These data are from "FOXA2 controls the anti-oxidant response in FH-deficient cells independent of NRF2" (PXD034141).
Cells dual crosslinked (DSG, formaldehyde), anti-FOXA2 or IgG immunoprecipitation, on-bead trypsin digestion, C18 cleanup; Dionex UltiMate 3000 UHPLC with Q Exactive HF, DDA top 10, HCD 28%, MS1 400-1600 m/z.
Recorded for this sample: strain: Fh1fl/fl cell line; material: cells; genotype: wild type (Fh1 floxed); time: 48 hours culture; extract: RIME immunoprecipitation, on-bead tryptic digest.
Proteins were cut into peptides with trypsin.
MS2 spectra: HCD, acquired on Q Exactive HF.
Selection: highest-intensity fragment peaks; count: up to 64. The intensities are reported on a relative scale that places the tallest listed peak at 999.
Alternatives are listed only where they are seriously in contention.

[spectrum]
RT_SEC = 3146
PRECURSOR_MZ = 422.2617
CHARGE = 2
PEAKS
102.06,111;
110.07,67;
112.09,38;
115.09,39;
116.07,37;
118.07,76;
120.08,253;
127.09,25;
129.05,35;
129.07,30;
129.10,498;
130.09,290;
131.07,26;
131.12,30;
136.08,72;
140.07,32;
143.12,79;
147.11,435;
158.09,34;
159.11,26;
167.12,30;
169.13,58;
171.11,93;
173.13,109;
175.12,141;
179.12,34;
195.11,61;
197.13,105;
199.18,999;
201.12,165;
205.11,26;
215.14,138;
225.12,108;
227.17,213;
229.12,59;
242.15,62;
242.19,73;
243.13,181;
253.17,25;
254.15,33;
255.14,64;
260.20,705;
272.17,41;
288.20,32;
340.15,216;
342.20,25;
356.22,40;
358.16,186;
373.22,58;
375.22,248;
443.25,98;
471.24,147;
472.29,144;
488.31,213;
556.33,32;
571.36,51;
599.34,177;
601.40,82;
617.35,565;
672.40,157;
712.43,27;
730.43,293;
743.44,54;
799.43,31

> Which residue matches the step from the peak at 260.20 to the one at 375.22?
The match is aspartate (D): gap 115.02, residue mass 115.03.

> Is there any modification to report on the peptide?
The answer is no.

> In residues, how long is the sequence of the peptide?
Residue count: 7.

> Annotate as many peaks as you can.
102.06 [Imm-E], 129.10 [y1-H2O], 130.09 [y1-NH3], 147.11 [y1], 199.18 [a2], 201.12 [int ID-CO], 215.14 [int LE-CO], 225.12 [int LE-H2O], 227.17 [b2], 229.12 [int ID], 242.19 [y2-H2O], 243.13 [int LE], 260.20 [y2], 340.15 [int EID-H2O], 342.20 [int IDL], 356.22 [b3], 358.16 [int EID], 375.22 [y3], 471.24 [int LEID], 488.31 [y4], 599.34 [y5-H2O], 617.35 [y5], 730.43 [y6]

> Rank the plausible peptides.
LLEIDLK (0.99)

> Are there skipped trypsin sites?
Missed sites: 0.